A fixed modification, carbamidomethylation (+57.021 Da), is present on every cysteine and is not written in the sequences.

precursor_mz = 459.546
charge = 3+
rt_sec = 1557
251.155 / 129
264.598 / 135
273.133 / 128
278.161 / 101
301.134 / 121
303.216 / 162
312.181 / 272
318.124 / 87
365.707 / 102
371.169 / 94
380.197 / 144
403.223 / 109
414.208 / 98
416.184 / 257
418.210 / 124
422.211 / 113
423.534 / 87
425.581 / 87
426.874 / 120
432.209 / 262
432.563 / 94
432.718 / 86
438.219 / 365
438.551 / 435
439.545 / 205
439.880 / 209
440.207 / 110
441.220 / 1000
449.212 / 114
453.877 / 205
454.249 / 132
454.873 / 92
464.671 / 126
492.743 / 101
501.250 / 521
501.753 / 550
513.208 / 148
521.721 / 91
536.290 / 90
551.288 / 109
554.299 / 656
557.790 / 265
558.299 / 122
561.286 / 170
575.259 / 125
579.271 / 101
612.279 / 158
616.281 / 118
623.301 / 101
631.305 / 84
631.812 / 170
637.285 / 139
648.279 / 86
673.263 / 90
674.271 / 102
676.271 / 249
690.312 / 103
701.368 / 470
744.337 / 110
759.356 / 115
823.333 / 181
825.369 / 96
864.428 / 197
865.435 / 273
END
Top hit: DM(+15.99)IHYFIEHR (0.90)
Calculated monoisotopic mass: 1375.6343 Da
Bonds covered: 7 of 9
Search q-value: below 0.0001
Stretches of unproven order: E8-R10
Fragment matches: 414.208 is int(IHY), 432.718 is y_6^2+, 438.219 is precursor-CH4SO^3+, 438.551 is precursor-CH4SO^3+ isotope, 441.220 is y_3, 449.212 is b_4-CH4SO, 453.877 is precursor-NH3^3+, 501.250 is y_7^2+, 501.753 is y_7^2+ isotope, 513.208 is b_4, 536.290 is y_4-H2O, 554.299 is y_4, 557.790 is y_8^2+, 631.305 is y_9^2+, 648.279 is a_5, 676.271 is b_5, 701.368 is y_5, 823.333 is b_6, 864.428 is y_6

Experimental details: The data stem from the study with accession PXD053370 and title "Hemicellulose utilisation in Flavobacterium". Sample: Flavobacterium sp. F52. Experimental condition: material: whole cells; medium: minimal A medium with glucose. Digestion protease: trypsin. The measurements were made on Orbitrap Fusion.